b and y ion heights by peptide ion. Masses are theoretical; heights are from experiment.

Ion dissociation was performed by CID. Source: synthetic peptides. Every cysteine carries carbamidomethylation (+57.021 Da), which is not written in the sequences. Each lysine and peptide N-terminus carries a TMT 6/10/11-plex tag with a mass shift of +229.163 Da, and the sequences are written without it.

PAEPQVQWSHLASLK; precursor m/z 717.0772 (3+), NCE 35
1252.652   13.6 b9
1170.683   4.9 y8
1165.620   9.9 b8
984.604   11.1 y7
979.541   24.7 b7
912.004   4.9 y14 2+
897.572   18.5 y6
887.478   19.8 b14 2+
876.486   3.7 y13 2+
851.482   16.1 b6
830.936   13.6 b13 2+
811.964   13.6 y12 2+
787.420   42.0 b12 2+
763.438   2.5 y11 2+
760.513   28.4 y5
752.414   67.9 b5
699.409   22.2 y10 2+
695.359   100.0 b10 2+
649.875   9.9 y9 2+
647.429   93.8 y4
624.355   4.9 b4
585.845   13.6 y8 2+
576.392   39.5 y3
527.303   19.8 b3
492.806   4.9 y7 2+
489.360   14.8 y2
449.290   9.9 y6 2+
398.260   2.5 b2
376.276   45.7 y1

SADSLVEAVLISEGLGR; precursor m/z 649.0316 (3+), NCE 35
1327.767   4.3 b11
1214.683   4.3 b10
1101.599   15.2 b9
1014.594   2.2 y10
1002.531   13.0 b8
943.557   4.3 y9
931.493   4.3 b7
844.489   32.6 y8
802.451   23.9 b6
731.405   58.7 y7
721.914   2.2 y14 2+
703.382   8.7 b5
678.398   13.0 y13 2+
621.856   17.4 y12 2+
618.321   100.0 y6
590.298   8.7 b4
572.322   6.5 y11 2+
531.289   69.6 y5
503.266   2.2 b3
472.282   2.2 y9 2+
422.748   2.2 y8 2+
402.246   84.8 y4
345.224   21.7 y3
232.140   37.0 y2

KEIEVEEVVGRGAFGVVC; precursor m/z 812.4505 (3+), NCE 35
1378.678   1.0 y13
1249.636   2.0 y12
1129.151   57.0 b17 2+
1120.593   4.0 y11
1079.617   100.0 b16 2+
1057.666   2.0 b5
1030.083   29.0 b15 2+
1021.525   7.0 y10
1001.572   25.0 b14 2+
928.038   20.0 b13 2+
922.456   9.0 y9
892.520   2.0 b12 2+
865.435   4.0 y8
864.009   9.0 b11 2+
785.958   2.0 b10 2+
757.448   12.0 b9 2+
709.334   4.0 y7
707.913   19.0 b8 2+
658.379   18.0 b7 2+
593.858   9.0 b6 2+
581.275   2.0 y5
529.337   4.0 b5 2+
479.802   7.0 b4 2+
358.739   2.0 b2 2+
278.117   6.0 y2

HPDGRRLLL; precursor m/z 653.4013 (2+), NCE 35
939.573   6.0 y8
792.431   3.0 b5
727.494   72.0 y6
670.472   1.0 y5
636.330   34.0 b4
587.854   46.0 b8 2+
579.309   100.0 b3
531.312   4.0 b7 2+
514.371   9.0 y4
474.770   7.0 b6 2+
470.290   5.0 y8 2+
367.229   27.0 b1
364.250   2.0 y6 2+

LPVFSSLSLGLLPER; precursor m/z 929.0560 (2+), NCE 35
1682.993   2.0 b14
1514.858   100.0 y14
1456.898   8.0 b12
1417.805   2.0 y13
1343.814   6.0 b11
1318.737   11.0 y12
1230.729   2.0 b10
1173.708   2.0 b9
1171.668   10.0 y11
1084.636   5.0 y10
1060.624   3.0 b8
997.604   3.0 y9
973.592   2.0 b7
884.520   7.0 y8
860.508   2.0 b6
797.488   3.0 y7
773.476   3.0 b5
757.932   1.0 y14 2+
686.444   5.0 b4
684.404   6.0 y6
627.382   1.0 y5
539.375   4.0 b3
514.298   3.0 y4
440.307   2.0 b2
401.214   5.0 y3
343.254   24.0 b1

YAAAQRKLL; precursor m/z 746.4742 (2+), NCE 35
1099.715   26.0 y8
1028.678   16.0 y7
957.641   14.0 y6
890.505   10.0 b6
886.604   5.0 y5
758.545   5.0 y4
734.403   6.0 b5
680.927   100.0 b8 2+
624.385   44.0 b7 2+
606.345   8.0 b4
602.444   20.0 y3
550.361   7.0 y8 2+
535.308   14.0 b3
514.843   4.0 y7 2+
479.324   2.0 y6 2+
464.271   16.0 b2
445.756   1.0 b6 2+
393.234   20.0 b1

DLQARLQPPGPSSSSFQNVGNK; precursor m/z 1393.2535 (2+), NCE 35
1973.029   1.0 y17
1897.997   4.0 b16
1859.945   1.0 y16
1750.929   2.0 b15
1731.886   59.0 y15
1663.896   2.0 b14
1634.834   7.0 y14
1576.865   2.0 b13
1537.781   8.0 y13
1480.759   8.0 y12
1305.748   10.0 b10
1296.675   3.0 y10
1248.726   1.0 b9
1221.159   100.0 y21 2+
1209.642   4.0 y9
1205.619   6.0 b21 2+
1164.617   3.0 y20 2+
1151.673   3.0 b8
1148.598   2.0 b20 2+
1122.610   3.0 y8
1120.087   4.0 b19 2+
1100.587   2.0 y19 2+
1070.553   2.0 b18 2+
1065.069   2.0 y18 2+
1054.621   46.0 b7
1035.578   4.0 y7
987.018   1.0 y17 2+
926.562   8.0 b6
888.510   2.0 y6
866.447   3.0 y15 2+
813.478   5.0 b5
760.451   4.0 y5
646.409   3.0 y4
586.340   2.0 b3
547.340   5.0 y3

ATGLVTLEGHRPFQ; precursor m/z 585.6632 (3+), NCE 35
1084.553   9.0 y9
1071.625   8.0 b9
1014.603   10.0 b8
983.506   10.0 y8
885.561   4.0 b7
870.422   40.0 y7
804.957   19.0 b13 2+
772.477   40.0 b6
741.379   62.0 y6
731.422   8.0 b12 2+
727.891   4.0 y13 2+
684.358   42.0 y5
682.896   70.0 b11 2+
677.367   100.0 y12 2+
671.429   44.0 b5
648.857   5.0 y11 2+
604.845   6.0 b10 2+
572.361   44.0 b4
547.299   26.0 y4
542.780   44.0 y9 2+
492.257   14.0 y8 2+
459.276   6.0 b3
435.714   5.0 y7 2+
402.255   2.0 b2
391.198   15.0 y3
371.193   18.0 y6 2+
342.682   17.0 y5 2+
301.207   2.0 b1
294.145   5.0 y2

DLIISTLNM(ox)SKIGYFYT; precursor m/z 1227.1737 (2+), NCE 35
1996.066   3.0 y15
1882.982   12.0 y14
1861.087   1.0 b13
1804.065   3.0 b12
1769.898   26.0 y13
1690.981   6.0 b11
1682.866   6.0 y12
1581.818   8.0 y11
1468.734   21.0 y10
1354.691   7.0 y9
1333.724   3.0 b10
1246.691   4.0 b9
1207.656   11.0 y8
1167.645   100.0 b16 2+
1120.624   17.0 y7
1099.656   17.0 b8
1086.113   95.0 b15 2+
1055.079   5.0 y16 2+
1012.579   73.0 b14 2+
998.537   19.0 y15 2+
985.613   16.0 b7
941.995   4.0 y14 2+
931.047   25.0 b13 2+
902.536   61.0 b12 2+
885.453   2.0 y13 2+
872.529   13.0 b6
845.994   39.0 b11 2+
791.413   2.0 y11 2+
771.481   22.0 b5
763.366   4.0 y6
684.449   55.0 b4
650.282   1.0 y5
571.365   47.0 b3
458.281   24.0 b2
430.197   9.0 y3
345.197   6.0 b1

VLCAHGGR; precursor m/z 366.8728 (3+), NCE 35
770.373   2.0 y7
673.390   32.0 b4
657.289   3.0 y6
602.353   14.0 b3
497.258   12.0 y5
462.750   4.0 b7 2+
442.323   17.0 b2
434.239   3.0 b6 2+
426.221   37.0 y4
405.728   20.0 b5 2+
385.690   7.0 y7 2+
329.239   16.0 b1
289.162   100.0 y3
249.133   6.0 y5 2+
232.140   4.0 y2
213.614   39.0 y4 2+
175.119   11.0 y1

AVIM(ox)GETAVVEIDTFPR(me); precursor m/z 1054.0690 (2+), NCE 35
1919.003   1.0 b16
1821.951   4.0 b15
1806.931   7.0 y16
1707.862   16.0 y15
1674.882   3.0 b14
1594.778   16.0 y14
1573.834   47.0 b13
1458.807   12.0 b12
1447.743   39.0 y13
1390.721   11.0 y12
1345.724   23.0 b11
1261.679   28.0 y11
1216.681   26.0 b10
1160.631   28.0 y10
1117.612   33.0 b9
1089.594   23.0 y9
1018.544   41.0 b8
990.525   70.0 y8
947.507   18.0 b7
903.969   4.0 y16 2+
891.457   38.0 y7
846.459   23.0 b6
762.414   29.0 y6
717.417   7.0 b5
695.864   3.0 y12 2+
660.395   18.0 b4
649.330   14.0 y5
631.343   2.0 y11 2+
580.819   4.0 y10 2+
545.301   3.0 y9 2+
534.303   100.0 y4
513.360   45.0 b3
433.256   6.0 y3
400.276   38.0 b2
301.207   10.0 b1

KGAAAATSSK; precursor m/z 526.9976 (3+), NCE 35
1116.678   1.0 b8
1029.646   1.0 b7
992.557   3.0 y9
928.598   4.0 b6
864.499   9.0 y7
857.561   3.0 b5
793.462   17.0 y6
786.524   4.0 b4
722.425   32.0 y5
715.487   4.0 b3
651.387   51.0 y4
644.450   3.0 b2
602.359   11.0 b9 2+
587.428   6.0 b1
558.843   23.0 b8 2+
550.340   49.0 y3
515.326   75.0 b7 2+
496.782   9.0 y9 2+
468.272   3.0 y8 2+
464.803   80.0 b6 2+
463.308   37.0 y2
432.753   9.0 y7 2+
429.284   100.0 b5 2+
397.234   1.0 y6 2+
393.766   49.0 b4 2+
376.276   15.0 y1
358.247   33.0 b3 2+
322.728   6.0 b2 2+
294.218   5.0 b1 2+
188.642   1.0 y1 2+

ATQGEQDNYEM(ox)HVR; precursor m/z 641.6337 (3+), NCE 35
1512.647   1.4 b11
1365.612   4.3 b10
1236.569   2.9 b9
1207.516   2.9 y9
1079.458   18.6 y8
1073.506   21.4 b8
964.431   15.7 y7
959.463   54.3 b7
874.891   51.4 b13 2+
850.388   37.1 y6
844.436   32.9 b6
825.357   44.3 b12 2+
811.847   20.0 y13 2+
761.323   5.7 y12 2+
716.378   100.0 b5
697.294   7.1 y11 2+
687.324   61.4 y5
604.262   22.9 y9 2+
587.335   55.7 b4
558.282   27.1 y4
540.232   30.0 y8 2+
530.314   52.9 b3
482.719   72.9 y7 2+
425.697   12.9 y6 2+
411.246   31.4 y3
402.255   18.6 b2
344.166   5.7 y5 2+
301.207   10.0 b1
279.644   7.1 y4 2+
274.187   18.6 y2
206.127   2.9 y3 2+

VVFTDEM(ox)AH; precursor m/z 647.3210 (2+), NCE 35
1138.565   100.0 b8
1067.528   25.0 b7
965.403   12.5 y8
920.493   25.0 b6
866.335   6.2 y7
791.450   68.8 b5
676.423   12.5 b4
618.219   18.8 y5
575.375   18.8 b3
503.192   25.0 y4
428.307   18.8 b2
374.149   6.2 y3
329.239   12.5 b1
227.114   12.5 y2